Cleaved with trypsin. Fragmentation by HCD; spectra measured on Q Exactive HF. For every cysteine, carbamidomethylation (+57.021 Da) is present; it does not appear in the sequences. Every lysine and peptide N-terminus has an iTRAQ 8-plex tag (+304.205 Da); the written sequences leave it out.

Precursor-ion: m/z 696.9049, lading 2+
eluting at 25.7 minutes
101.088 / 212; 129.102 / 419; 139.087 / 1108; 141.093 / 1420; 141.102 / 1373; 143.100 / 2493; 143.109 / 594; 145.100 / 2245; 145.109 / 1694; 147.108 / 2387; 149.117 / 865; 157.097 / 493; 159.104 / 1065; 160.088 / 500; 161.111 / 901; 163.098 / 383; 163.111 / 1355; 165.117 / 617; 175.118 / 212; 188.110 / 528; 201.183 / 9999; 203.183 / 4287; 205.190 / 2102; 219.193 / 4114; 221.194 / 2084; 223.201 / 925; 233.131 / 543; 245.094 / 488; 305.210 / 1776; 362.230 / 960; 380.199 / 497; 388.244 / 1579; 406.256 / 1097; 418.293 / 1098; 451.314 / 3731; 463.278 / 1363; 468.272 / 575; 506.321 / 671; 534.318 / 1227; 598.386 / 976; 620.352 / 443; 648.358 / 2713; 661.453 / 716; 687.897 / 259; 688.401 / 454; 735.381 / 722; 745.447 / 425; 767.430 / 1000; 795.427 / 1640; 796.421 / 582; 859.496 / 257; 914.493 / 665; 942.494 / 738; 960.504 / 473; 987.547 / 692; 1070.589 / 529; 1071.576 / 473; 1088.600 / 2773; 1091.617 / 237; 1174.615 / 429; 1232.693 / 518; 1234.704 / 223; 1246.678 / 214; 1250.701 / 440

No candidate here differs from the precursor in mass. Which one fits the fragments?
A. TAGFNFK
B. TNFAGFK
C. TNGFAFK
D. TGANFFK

(D)

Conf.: firm, 99%
Peak assignments:
mz,ion
305.210,intact tag
406.256,b1
451.314,y1
463.278,b2
506.321,a3
534.318,b3
598.386,y2
648.358,b4
687.897,p-H2O^2
688.401,p-NH3^2
745.447,y3
767.430,a5
795.427,b5
859.496,y4
914.493,a6
942.494,b6
987.547,y6